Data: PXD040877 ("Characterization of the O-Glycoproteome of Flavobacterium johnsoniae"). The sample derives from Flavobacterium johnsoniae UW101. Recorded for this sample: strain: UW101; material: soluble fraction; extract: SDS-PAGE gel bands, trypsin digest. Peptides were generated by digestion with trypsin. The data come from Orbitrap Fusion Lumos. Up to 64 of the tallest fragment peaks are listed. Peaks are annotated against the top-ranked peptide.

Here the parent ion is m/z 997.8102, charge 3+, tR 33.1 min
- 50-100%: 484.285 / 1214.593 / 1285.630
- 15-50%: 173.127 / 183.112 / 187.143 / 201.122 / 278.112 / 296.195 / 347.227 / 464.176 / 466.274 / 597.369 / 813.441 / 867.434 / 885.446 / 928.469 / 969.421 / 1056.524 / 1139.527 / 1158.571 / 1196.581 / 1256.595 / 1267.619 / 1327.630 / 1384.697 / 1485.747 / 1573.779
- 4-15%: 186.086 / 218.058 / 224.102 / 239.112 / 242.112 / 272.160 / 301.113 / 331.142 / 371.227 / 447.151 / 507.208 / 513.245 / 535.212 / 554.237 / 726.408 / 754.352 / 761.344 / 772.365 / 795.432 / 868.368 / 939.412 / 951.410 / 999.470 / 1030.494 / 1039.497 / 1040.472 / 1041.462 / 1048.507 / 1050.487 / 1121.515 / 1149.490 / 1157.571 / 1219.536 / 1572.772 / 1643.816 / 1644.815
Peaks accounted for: y3+ +TVK (347.23), y4+ +H (484.29), y5+ +L (597.37), y6+ +E (726.41), y7+ +S (813.44), y8+ +D (928.47), y9+ +Q (1056.52), y10+ +T (1157.57), y11+ +G (1214.59), y12+ +A (1285.63), y13+ +V (1384.70), y14+ +T (1485.75), y15+ +S (1572.77), y16+ +A (1643.82), b2+ +VT (201.12), b4+ +IG (371.23), b8+ (772.37), b9+ +I (885.45), b10+ +Y (1048.51), y4-H2O+ (466.27), y7-H2O+ (795.43), y9-NH3+ (1039.50), y11-H2O+ (1196.58), y12-H2O+ (1267.62), b2-H2O+ (183.11), b3-H2O+ (296.20), b5-H2O+ (513.25), b8-H2O+ (754.35), b9-H2O+ (867.43), b10-H2O+ (1030.49), a2+ (173.13), int. NA (186.09), int. GC[+57.0215] (218.06), int. GPS-H2O (224.10), int. HT (239.11), int. GPS (242.11), int. TIG (272.16), int. YN (278.11), int. NAD (301.11), int. IGC[+57.0215] (331.14), int. YNAD (464.18), y10+ isotope (1158.57), y15+ isotope (1573.78), y16+ isotope (1644.82)
What it could be:
1) VTIGC[+57.0215]GPSIYNADASTVAGTQDSELHTVK [99%]
Mods: carbamidomethylation on C5
Precursor error: -6.8 ppm
Bonds covered: 19 of 28
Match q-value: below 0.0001
From protein: DUF2853 family protein (Fjoh_2782, A5FG68)
Neutral mass: 2990.409 Da